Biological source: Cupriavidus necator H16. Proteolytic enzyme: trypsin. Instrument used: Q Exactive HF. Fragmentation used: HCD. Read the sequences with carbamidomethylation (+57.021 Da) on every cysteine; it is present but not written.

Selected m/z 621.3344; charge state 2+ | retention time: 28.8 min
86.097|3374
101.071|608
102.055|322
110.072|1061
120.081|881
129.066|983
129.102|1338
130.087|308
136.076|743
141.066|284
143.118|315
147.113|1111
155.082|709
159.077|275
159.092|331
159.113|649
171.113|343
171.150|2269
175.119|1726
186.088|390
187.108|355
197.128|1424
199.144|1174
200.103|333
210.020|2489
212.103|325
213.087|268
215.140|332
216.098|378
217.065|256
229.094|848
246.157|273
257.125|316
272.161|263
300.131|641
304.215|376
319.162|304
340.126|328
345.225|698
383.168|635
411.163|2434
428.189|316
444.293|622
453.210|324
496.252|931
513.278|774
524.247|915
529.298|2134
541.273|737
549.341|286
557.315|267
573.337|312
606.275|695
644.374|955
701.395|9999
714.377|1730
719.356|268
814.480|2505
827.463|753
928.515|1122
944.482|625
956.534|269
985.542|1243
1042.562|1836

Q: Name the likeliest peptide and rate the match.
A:
- AGAGGNIGAEVVAR | secure

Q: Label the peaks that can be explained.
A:
y1: 175.119
y2: 246.157
y3: 345.225
y4: 444.293
y5: 573.337
y6: 644.374
y7: 701.395
y8: 814.480
y9: 928.515
y10: 985.542
y11: 1042.562
b2: 129.066
b3: 200.103
b4: 257.125
b6: 428.189
b7: 541.273
y11-NH3++: 513.278
b6-NH3: 411.163
b7-NH3: 524.247
a2: 101.071
IG-CO internal: 143.118
IG internal: 171.113
VV-CO internal: 171.150
GAG internal: 186.088
VV internal: 199.144
GGN internal: 229.094
AGGN internal: 300.131
imm L/I: 86.097
imm E: 102.055

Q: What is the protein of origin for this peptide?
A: Probable extra-cytoplasmic solute receptor (H16_B0088, Q0K530), residues 68 to 81.

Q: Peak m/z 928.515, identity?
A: For m/z 928.515, the assignment is y9: the last 9 residues (NIGAEVVAR), charge 1+.